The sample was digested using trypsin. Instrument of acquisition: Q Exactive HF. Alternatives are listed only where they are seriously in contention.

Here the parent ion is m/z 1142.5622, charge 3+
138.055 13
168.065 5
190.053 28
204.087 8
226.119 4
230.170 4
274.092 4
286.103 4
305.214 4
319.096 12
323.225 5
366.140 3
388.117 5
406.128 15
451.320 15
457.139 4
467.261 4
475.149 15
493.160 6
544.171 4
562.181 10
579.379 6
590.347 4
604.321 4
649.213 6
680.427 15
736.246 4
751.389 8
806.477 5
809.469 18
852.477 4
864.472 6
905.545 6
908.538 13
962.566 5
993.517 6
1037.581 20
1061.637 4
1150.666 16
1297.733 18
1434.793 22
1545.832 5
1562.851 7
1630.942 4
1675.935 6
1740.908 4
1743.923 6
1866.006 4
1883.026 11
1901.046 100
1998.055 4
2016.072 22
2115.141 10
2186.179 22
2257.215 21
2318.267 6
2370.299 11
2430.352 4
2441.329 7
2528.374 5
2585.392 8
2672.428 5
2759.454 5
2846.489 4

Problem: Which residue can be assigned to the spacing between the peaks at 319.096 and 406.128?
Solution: It works out to 87.032, which fits serine (S) (residue mass 87.032).

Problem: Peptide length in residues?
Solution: Residues: 29.

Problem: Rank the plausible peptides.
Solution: [Acetyl]-M[Oxidation]ESSSSSSGSALAAVDPQLQHFIEVETQK[TMTpro]
Chance of being right: 99%
Other contenders: none found

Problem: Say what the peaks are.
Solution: 1901.046: y13; 190.053: b1; 1434.793: y9; 2016.072: y14; 2186.179: y16; 2257.215: y17; 1037.581: y6; 809.469: y4; 1297.733: y8; 1150.666: y7; 406.128: b3; 451.320: y1; 475.149: b4-H2O; 680.427: y3; 908.538: y5; 319.096: b2; 1883.026: y13-H2O; 2370.299: y18; 562.181: b5-H2O; 2115.141: y15; 751.389: int. PQLQHF; 2585.392: y21; 1562.851: y10; 2441.329: y19; 493.160: b4; 649.213: b6-H2O; 579.379: y2; 1675.935: y11; 1545.832: y10-NH3; 2759.454: y23; 2528.374: y20; 388.117: b3-H2O; 2672.428: y22; 1998.055: y14-H2O; 604.321: int. PQLQH; 736.246: b7-H2O; 305.214: tag ion; 226.119: int. PQ; 467.261: int. PQLQ; 2846.489: y24

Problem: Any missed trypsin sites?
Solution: None present.

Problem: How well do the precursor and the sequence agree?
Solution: Compared with the calculated m/z (1142.5616), the error amounts to +0.6 ppm.

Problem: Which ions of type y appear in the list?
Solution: y1, y2, y3, y4, y5, y6, y7, y8, y9, y10, y11, y13, y14, y15, y16, y17, y18, y19, y20, y21, y22, y23 and y24.

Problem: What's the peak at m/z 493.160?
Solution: m/z 493.160 is labelled b4, which refers to the first 4 residues (MESS), charge 1+.